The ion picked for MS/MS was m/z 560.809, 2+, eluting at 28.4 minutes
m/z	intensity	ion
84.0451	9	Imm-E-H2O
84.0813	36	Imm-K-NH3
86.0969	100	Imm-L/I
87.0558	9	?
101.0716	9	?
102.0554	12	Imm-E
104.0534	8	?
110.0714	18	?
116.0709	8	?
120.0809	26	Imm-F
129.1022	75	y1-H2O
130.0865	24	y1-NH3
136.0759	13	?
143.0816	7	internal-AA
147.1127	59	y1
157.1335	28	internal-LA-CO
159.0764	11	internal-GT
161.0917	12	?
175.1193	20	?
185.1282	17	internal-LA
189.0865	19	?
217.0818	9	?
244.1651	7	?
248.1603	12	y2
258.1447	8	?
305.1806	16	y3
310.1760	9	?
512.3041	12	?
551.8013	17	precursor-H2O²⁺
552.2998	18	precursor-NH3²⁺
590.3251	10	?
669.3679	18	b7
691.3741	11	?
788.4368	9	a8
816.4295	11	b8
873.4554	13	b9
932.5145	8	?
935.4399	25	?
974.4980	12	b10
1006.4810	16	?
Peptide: RELAAGAFGTK
Posterior probability: 90%
Mods: none; Explained intensity: 70%; Backbone bonds with an ion: 4 of 10; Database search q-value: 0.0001; Protein match: Helicase-like transcription factor (HLTF, Q14527); Position in protein: 978-988; Taxon: Homo sapiens; Observed mass: 1119.603 Da; Order not shown by the fragments: R1-A7

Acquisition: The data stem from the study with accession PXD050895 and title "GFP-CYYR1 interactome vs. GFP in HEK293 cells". Taxonomy: Homo sapiens. Digestion was done with trypsin. Run on Q Exactive HF-X, fragmented with HCD.